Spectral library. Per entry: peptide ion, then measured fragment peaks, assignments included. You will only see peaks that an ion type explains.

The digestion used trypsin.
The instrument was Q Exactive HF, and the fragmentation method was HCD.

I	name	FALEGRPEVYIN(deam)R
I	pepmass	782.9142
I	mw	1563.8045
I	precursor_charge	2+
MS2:
- 112.088 / 53 [imm R-NH3]
- 120.081 / 396 [imm F]
- 136.076 / 220 [imm Y]
- 158.093 / 76 [y1-NH3]
- 175.119 / 1000 [y1]
- 185.129 / 45 [internal-AL]
- 191.118 / 95 [a2]
- 215.140 / 82 [internal-LE-CO]
- 219.113 / 246 [b2]
- 243.134 / 81 [internal-LE]
- 273.120 / 98 [y2-NH3]
- 290.147 / 54 [y2]
- 326.172 / 49 [internal-PEV]
- 332.197 / 76 [b3]
- 552.795 / 470 [y9²⁺]
- 566.295 / 44 [y4]
- 617.312 / 50 [y10²⁺]
- 665.361 / 152 [y5]
- 674.363 / 191 [b6]
- 773.905 / 106 [precursor-H2O²⁺]
- 774.399 / 129 [precursor-NH3²⁺]
- 891.459 / 475 [y7]
- 900.460 / 123 [b8]
- 999.528 / 67 [b9]
- 1087.554 / 147 [y9-NH3]
- 1162.594 / 134 [b10]
- 1216.591 / 115 [y10-NH3]
- 1275.678 / 76 [b11]
- 1329.688 / 53 [y11-NH3]
- 1390.705 / 509 [b12]
Match confidence: near certain, 99%

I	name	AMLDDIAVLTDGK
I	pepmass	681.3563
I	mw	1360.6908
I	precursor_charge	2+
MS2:
- 104.054 / 200 [imm M]
- 129.103 / 241 [y1-H2O]
- 147.113 / 118 [y1]
- 171.113 / 75 [internal-AV]
- 175.090 / 1000 [a2]
- 185.129 / 90 [internal-IA]
- 201.124 / 168 [internal-LD-CO]
- 203.085 / 819 [b2]
- 204.135 / 296 [y2]
- 229.119 / 174 [internal-LD]
- 284.198 / 77 [internal-IAV]
- 300.156 / 122 [internal-DIA]
- 316.170 / 66 [b3]
- 319.162 / 195 [y3]
- 344.146 / 454 [internal-LDD]
- 399.225 / 83 [internal-DIAV]
- 415.183 / 212 [internal-DDIA]
- 420.210 / 403 [y4]
- 429.235 / 77 [internal-VLTD]
- 515.286 / 82 [y5-H2O]
- 533.295 / 492 [y5]
- 546.222 / 68 [b5]
- 632.363 / 307 [y6]
- 703.397 / 815 [y7]
- 816.485 / 165 [y8]
- 931.511 / 205 [y9]
- 1046.539 / 387 [y10]
- 1159.624 / 250 [y11]
Match confidence: near certain, 99%

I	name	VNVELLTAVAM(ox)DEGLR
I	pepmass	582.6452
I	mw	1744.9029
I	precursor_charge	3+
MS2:
- 175.119 / 1000 [y1]
- 186.124 / 267 [a2]
- 214.119 / 678 [b2]
- 288.203 / 211 [y2]
- 345.226 / 200 [y3]
- 474.269 / 346 [y4]
- 589.297 / 385 [y5]
- 672.332 / 349 [y6-CH4SO]
- 736.331 / 369 [y6]
- 743.368 / 733 [y7-CH4SO]
- 807.367 / 466 [y7]
- 842.438 / 321 [y8-CH4SO]
Match confidence: near certain, 99%

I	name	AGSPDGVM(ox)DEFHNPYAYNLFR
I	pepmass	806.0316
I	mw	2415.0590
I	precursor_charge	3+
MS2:
- 175.119 / 153 [y1]
- 185.093 / 103 [internal-SP]
- 213.088 / 160 [internal-PD]
- 216.098 / 88 [b3]
- 228.135 / 39 [internal-NL]
- 252.110 / 58 [internal-HN]
- 270.109 / 76 [internal-PDG]
- 369.178 / 56 [internal-PDGV]
- 522.271 / 91 [y8²⁺]
- 549.315 / 74 [y4]
- 647.821 / 45 [y10²⁺]
- 712.379 / 149 [y5]
- 734.332 / 80 [y18³⁺]
- 783.417 / 261 [y6]
- 884.911 / 78 [y14-CH4SO²⁺]
- 916.911 / 81 [y14²⁺]
- 946.481 / 92 [y7]
- 962.953 / 102 [y16-CH4SO²⁺]
- 994.954 / 122 [y16²⁺]
- 1020.466 / 57 [y17-CH4SO²⁺]
- 1043.533 / 1000 [y8]
- 1052.466 / 69 [y17²⁺]
- 1052.969 / 98 [y17²⁺+i]
- 1068.996 / 74 [y18-CH4SO²⁺]
- 1100.992 / 52 [y18²⁺]
- 1157.576 / 288 [y9]
- 1294.638 / 102 [y10]
- 1441.697 / 42 [y11]
Match confidence: near certain, 99%